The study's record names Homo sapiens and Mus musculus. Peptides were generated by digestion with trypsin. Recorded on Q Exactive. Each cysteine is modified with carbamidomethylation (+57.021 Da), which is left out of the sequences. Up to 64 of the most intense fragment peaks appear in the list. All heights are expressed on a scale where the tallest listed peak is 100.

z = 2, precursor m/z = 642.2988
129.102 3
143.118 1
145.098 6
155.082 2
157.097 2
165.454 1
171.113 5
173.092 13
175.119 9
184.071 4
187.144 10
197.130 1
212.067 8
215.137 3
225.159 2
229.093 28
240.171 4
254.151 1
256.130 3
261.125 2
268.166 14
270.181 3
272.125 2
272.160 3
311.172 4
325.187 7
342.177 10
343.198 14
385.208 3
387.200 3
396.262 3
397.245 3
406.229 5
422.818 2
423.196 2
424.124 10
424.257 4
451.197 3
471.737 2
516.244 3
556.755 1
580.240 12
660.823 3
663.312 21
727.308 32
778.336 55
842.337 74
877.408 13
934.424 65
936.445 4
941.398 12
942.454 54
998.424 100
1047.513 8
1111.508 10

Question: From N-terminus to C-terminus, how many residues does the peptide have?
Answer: The peptide is 11 residues long.

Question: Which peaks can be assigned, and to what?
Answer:
175.119 y1 +R
451.197 y3 +M[Oxidation]E
580.240 y4 +E
727.308 y5 +F
842.337 y6 +D
941.398 y7 +V
998.424 y8 +G
1111.508 y9 +I
173.092 b2 +AT
343.198 b4 +IG
387.200 y3-CH4SO
516.244 y4-CH4SO
663.312 y5-CH4SO
778.336 y6-CH4SO
877.408 y7-CH4SO
934.424 y8-CH4SO
1047.513 y9-CH4SO
155.082 b2-H2O
268.166 b3-H2O
325.187 b4-H2O
424.257 b5-H2O
145.098 a2
129.102 GV-CO internal
143.118 IG-CO internal
157.097 GV internal
171.113 IG internal
187.144 TI-CO internal
197.130 TI-H2O internal
215.137 TI internal
254.151 TIG-H2O internal
270.181 IGV internal
272.125 GVD internal
272.160 TIG internal
385.208 IGVD internal

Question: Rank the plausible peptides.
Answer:
#1 ATIGVDFEM[Oxidation]ER | 99%

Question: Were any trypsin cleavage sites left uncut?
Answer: None present.

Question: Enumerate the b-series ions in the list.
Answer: b2 and b4.